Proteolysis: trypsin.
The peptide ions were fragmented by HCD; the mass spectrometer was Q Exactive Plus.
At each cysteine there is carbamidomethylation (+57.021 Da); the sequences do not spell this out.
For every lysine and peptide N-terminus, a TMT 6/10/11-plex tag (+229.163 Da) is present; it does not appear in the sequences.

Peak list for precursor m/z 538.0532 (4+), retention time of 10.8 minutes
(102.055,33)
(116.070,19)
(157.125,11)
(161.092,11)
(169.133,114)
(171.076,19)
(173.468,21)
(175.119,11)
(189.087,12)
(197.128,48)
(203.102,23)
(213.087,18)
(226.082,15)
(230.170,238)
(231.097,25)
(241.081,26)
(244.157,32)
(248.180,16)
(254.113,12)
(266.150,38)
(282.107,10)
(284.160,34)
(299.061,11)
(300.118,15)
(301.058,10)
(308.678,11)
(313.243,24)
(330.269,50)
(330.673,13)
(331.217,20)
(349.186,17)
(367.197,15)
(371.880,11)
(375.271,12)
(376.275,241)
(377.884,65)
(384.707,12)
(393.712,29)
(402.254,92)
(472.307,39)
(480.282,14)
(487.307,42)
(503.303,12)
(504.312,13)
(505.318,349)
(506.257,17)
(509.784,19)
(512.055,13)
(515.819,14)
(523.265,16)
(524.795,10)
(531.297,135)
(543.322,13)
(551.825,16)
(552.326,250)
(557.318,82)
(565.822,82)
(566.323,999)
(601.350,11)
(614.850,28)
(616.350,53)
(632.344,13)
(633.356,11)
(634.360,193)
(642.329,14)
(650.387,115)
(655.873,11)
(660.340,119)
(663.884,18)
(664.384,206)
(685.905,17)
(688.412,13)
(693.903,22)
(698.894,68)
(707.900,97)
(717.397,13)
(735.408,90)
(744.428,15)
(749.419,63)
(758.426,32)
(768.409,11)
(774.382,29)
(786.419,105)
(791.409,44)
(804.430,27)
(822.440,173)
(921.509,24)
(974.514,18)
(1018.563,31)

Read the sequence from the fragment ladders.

From precursor m/z 538.0532 and charge 4+, the neutral mass comes to 2148.184 Da.

y ions: C-terminus first, starting mass water plus a proton (19.018):
y1 376.275: +357.257 = K(+229.16)
y2 505.318: +129.043 = E
y3 634.360: +129.042 = E
y4 735.408: +101.048 = T
y5 822.440: +87.032 = S
y6 921.509: +99.069 = V
y7 1018.563: +97.054 = P
From the last y ion to the intact peptide (MH+): 1130.63 = a gap, left open

b ions read from the N-terminal end; the starting point is a proton (1.007):
b1 331.217: +330.210 = T with the terminal +229.16
b2 402.254: +71.037 = A
b3 531.297: +129.043 = E
b4 660.340: +129.043 = E
b5 774.382: +114.042 = N

Joining the ladders at b 774.382 and y 1018.563: 357.25 = K(+229.16)

Record: peptide TAEENKPVSTEEK, matched; mass 2148.188 Da, calculated.

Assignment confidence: very strong
What each peak is: 102.055 -> E immonium, 161.092 -> int. ST-CO, 169.133 -> int. PV-CO, 171.076 -> int. ST-H2O, 189.087 -> int. ST, 197.128 -> int. PV, 203.102 -> int. TE-CO, 213.087 -> int. TE-H2O, 230.170 -> tag ion, 231.097 -> int. TE, 244.157 -> y2-H2O++, 266.150 -> int. PVS-H2O, 284.160 -> int. PVS, 308.678 -> y3-H2O++, 331.217 -> b1, 376.275 -> y1, 402.254 -> b2, 472.307 -> int. NK, 487.307 -> y2-H2O, 503.303 -> a3, 505.318 -> y2, 509.784 -> y7++, 531.297 -> b3, 557.318 -> b6-H2O++, 566.323 -> b6++, 601.350 -> int. ENK, 614.850 -> b7++, 616.350 -> y3-H2O, 632.344 -> a4, 634.360 -> y3, 642.329 -> b4-H2O, 655.873 -> b8-NH3++, 660.340 -> b4, 664.384 -> b8++, 688.412 -> y8++, 698.894 -> b9-H2O++, 707.900 -> b9++, 717.397 -> y4-H2O, 735.408 -> y4, 749.419 -> b10-H2O++, 758.426 -> b10++, 774.382 -> b5, 804.430 -> y5-H2O, 822.440 -> y5, 921.509 -> y6, 1018.563 -> y7